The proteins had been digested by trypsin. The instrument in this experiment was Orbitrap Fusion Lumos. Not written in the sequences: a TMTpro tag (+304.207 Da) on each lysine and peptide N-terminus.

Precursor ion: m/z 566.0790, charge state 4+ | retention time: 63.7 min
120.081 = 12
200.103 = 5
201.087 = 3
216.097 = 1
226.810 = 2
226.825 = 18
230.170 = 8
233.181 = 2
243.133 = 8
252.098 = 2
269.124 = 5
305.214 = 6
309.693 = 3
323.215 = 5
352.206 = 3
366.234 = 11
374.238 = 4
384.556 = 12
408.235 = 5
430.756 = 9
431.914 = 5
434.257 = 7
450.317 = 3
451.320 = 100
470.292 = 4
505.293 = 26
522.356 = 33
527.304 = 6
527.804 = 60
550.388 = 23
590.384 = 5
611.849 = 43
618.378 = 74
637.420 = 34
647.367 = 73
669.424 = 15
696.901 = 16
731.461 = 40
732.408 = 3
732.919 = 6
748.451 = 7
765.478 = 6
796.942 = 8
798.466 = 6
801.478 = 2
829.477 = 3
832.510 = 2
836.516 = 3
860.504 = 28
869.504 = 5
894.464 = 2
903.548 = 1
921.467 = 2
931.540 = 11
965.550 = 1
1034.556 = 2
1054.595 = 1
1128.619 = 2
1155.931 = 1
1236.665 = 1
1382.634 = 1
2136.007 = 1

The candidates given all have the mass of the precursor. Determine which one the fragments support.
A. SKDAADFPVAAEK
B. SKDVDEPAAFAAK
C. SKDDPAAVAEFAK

Best fit: C

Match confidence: 0.99
Annotated peaks: 451.320 (y1 +K), 522.356 (y2 +A), 669.424 (y3 +F), 798.466 (y4 +E), 869.504 (y5 +A), 470.292 (b3(2+) +SKD), 1054.595 (b4 +D), 527.804 (b4(2+)), 611.849 (b6(2+) +PA), 647.367 (b7(2+) +A), 696.901 (b8(2+) +V), 796.942 (b10(2+) +AE), 201.087 (internal AE), 120.081 (immonium F), 305.214 (whole tag)
Probably co-isolated: EAILEAQSVK (3+, m/z 566.01): 505.293 (b2), 550.388 (y2), 618.378 (b3), 637.420 (y3), 731.461 (b4), 765.478 (y4), 836.516 (y5), 860.504 (b5), 931.540 (b6)